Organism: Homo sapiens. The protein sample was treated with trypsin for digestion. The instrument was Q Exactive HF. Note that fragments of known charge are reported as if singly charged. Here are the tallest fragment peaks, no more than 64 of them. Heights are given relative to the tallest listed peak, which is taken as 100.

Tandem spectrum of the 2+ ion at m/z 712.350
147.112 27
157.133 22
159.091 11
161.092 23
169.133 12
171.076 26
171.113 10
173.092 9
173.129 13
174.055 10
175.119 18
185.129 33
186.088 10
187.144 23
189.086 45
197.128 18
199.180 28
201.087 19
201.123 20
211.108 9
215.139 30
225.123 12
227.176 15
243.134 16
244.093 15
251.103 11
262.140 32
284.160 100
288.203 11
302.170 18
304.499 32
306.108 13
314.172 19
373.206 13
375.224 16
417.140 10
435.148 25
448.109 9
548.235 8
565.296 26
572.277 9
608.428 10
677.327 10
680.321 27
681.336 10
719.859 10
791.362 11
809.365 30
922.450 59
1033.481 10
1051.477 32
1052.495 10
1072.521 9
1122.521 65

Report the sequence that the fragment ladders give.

With m/z 712.350 and charge 2+, the precursor has a neutral mass of 1422.685 Da.

The y series is read from the C-terminus and starts from water plus a proton (19.018):
y1 147.112: +128.094 = K
y2 262.140: +115.028 = D
y3 375.224: +113.084 = L/I
y4 565.296: +190.072 = W(+3.99)
y5 680.321: +115.025 = D
y6 809.365: +129.044 = E
y7 922.450: +113.085 = L/I
y9 1122.521: +200.071 = possibly A + E, or C + P (order not shown)
From the last y ion to the intact peptide (MH+): 301.17 = an unassigned stretch

b series, N-terminal residue first, counted from a proton (1.007):
b2 189.086: +188.079 = possibly G + M, or S + T (order not shown)
b3 302.170: +113.084 = L/I
b4 373.206: +71.036 = A

Joining the ladders at b 373.206 and y 922.450: 129.04 = E

Reading, N- to C-terminus: [188.079]LAELEDW[Trp->Kynurenin]LDK (unresolved stretches are given as masses). Read L as L or I.

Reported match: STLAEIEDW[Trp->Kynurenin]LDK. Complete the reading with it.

188.079: ST, 188.080 by calculation
Whole peptide: calculated 1422.688 Da, measured 1422.685.

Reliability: 0.90
Ion assignments: y1 = 147.11 | y2 = 262.14 | y3 = 375.22 | y4 = 565.30 | y5 = 680.32 | y6 = 809.37 | y7 = 922.45 | y9 = 1122.52 | b2 = 189.09 | b3 = 302.17 | b4 = 373.21 | y6-H2O = 791.36 | y8-H2O = 1033.48 | b2-H2O = 171.08 | b3-H2O = 284.16 | a2 = 161.09 | internal LA-CO = 157.13 | internal AE-CO = 173.09 | internal LA = 185.13 | internal TL-CO = 187.14 | internal TL-H2O = 197.13 | internal AE = 201.09 | internal TL = 215.14 | internal EI-H2O = 225.12 | internal EI = 243.13 | internal DW[Trp->Kynurenin] = 306.11 | internal LAE = 314.17 | internal EDW[Trp->Kynurenin]-H2O = 417.14 | internal EDW[Trp->Kynurenin] = 435.15 | internal IEDW[Trp->Kynurenin] = 548.24 | imm W = 159.09